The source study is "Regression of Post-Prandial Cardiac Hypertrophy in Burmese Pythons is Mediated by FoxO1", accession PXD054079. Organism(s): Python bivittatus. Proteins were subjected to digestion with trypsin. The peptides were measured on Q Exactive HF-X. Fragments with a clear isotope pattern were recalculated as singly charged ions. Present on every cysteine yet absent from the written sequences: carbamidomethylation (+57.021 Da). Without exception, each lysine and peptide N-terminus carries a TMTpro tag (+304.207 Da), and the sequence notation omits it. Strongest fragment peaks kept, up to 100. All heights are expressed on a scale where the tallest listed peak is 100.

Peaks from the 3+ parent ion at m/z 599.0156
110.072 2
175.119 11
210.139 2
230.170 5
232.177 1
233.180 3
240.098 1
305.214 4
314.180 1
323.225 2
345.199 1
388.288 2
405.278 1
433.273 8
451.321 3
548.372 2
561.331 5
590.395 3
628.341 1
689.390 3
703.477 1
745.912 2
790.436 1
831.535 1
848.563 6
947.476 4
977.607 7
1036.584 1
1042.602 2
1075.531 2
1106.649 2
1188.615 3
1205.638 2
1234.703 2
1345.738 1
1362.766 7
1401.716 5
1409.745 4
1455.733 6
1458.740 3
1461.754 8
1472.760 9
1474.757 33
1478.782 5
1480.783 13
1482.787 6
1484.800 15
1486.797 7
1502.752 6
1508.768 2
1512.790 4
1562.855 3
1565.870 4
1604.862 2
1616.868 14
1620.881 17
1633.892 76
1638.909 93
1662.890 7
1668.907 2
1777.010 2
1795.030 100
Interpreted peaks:
  175.119 y1
  848.563 y4
  977.607 y5
  1106.649 y6
  1234.703 y7
  1362.766 y8
  433.273 b1
  561.331 b2
  689.390 b3
  947.476 b5
  1075.531 b6
  1188.615 b7
  590.395 y2-17
  703.477 y3-17
  831.535 y4-17
  1345.738 y8-17
  405.278 a1
  1795.030 prec
  305.214 cleaved tag
Match: QQQEEQLKR
Est. probability: 90%
Modified residues: only the fixed ones
Formula: C64[13C]14H133N19[15N]4O24
Theoretical neutral mass: 1794.0245 Da
Explained intensity: 31%
Bonds covered: 8 of 8
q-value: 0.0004
Source protein: GPN-loop GTPase (GPN1, A0A9F2NP53)
Protein positions: 282-290
Species: Python bivittatus
Neutral mass: 1794.025 Da
Order not shown by the fragments: none